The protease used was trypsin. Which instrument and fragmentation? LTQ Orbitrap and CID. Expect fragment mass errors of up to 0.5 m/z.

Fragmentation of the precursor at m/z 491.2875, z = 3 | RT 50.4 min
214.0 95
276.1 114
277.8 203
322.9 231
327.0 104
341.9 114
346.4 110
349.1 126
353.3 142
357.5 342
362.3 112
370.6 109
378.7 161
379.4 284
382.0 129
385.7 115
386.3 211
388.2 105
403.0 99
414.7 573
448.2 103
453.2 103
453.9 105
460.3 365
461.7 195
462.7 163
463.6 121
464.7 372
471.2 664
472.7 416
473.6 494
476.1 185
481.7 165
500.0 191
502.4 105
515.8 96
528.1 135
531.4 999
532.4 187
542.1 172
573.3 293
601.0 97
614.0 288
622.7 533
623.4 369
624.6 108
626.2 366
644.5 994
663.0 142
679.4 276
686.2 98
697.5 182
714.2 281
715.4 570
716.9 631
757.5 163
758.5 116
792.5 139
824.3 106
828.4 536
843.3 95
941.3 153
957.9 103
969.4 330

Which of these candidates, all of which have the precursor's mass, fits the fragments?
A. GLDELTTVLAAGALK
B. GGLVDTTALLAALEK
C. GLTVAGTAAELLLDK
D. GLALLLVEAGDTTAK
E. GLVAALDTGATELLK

B, sequence GGLVDTTALLAALEK. Match counts for b and y ions: 4 for A, 16 for B, 2 for C, 3 for D and 1 for E.

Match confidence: 99%
Ion assignments:
ion	m/z
y2	276.1
b7 2+ or y6 2+	322.9
b4	327.0
y7 2+	379.4
b9 2+ or y8 2+	414.7
y4	460.3
b10 2+	471.2
y10 2+	515.8
y5	531.4
y5 M+1	532.4
y11 2+	573.3
y12 2+	622.7
y6	644.5
y13 2+	679.4
b8	715.4
y7	757.5
b9 or y8	828.4